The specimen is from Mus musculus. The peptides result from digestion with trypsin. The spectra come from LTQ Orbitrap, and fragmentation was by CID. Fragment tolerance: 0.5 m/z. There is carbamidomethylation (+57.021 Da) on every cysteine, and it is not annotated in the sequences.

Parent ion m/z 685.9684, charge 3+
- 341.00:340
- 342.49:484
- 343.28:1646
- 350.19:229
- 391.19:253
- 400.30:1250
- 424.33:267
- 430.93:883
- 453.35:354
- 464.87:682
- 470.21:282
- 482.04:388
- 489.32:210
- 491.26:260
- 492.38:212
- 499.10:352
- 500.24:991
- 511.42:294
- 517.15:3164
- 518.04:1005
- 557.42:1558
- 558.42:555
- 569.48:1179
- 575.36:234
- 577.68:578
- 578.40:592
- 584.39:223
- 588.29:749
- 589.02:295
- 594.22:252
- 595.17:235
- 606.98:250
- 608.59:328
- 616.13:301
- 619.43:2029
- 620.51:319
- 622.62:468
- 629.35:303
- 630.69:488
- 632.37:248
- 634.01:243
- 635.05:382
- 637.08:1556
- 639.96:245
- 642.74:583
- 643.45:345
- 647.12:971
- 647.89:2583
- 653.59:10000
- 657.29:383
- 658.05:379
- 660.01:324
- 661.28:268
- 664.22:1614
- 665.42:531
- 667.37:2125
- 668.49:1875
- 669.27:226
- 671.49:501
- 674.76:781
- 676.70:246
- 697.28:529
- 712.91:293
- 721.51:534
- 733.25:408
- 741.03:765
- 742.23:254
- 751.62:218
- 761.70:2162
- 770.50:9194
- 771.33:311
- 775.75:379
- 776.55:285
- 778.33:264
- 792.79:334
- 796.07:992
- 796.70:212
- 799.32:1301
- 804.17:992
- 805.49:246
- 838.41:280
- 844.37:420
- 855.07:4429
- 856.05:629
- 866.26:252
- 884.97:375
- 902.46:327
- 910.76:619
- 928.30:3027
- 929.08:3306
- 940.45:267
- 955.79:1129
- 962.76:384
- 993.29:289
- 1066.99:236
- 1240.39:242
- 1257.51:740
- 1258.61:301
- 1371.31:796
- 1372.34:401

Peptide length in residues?
Residue count: 18.

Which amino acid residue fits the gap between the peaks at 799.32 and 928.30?
Peak-to-peak difference 128.98; matches glutamate (E), residue mass 129.04.

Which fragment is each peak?
588.29 y5, 343.28 y6^2, 799.32 y7, 400.30 y7^2, 928.30 y8, 770.50 y13^2, 517.15 b5, 664.22 b6, 500.24 b9^2, 1257.51 b11, 1371.31 b12, 955.79 b17^2, 667.37 y6-H2O, 619.43 y11-H3PO4^2, 647.89 y12-H3PO4^2, 647.12 b6-NH3, 804.17 b8-H3PO4, 637.08 b12-H3PO4^2, 761.70 y13-NH3^2 or y13-H2O^2, 653.59 p-H3PO4^3, 518.04 b5+i, 1258.61 b11+i, 1372.34 b12+i

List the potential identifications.
MASNIFGT(ph)PEENPPSWAK
Estimated confidence: 99%

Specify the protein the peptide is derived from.
Jupiter microtubule associated homolog 1 (Jpt1, P97825), residues 47 to 64.

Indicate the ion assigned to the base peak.
m/z: 653.59 | Ion: p-H3PO4^3 | Description: the whole peptide after loss of phosphoric acid

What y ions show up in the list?
y5, y6, y7, y8 and y13.

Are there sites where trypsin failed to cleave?
Count: 0.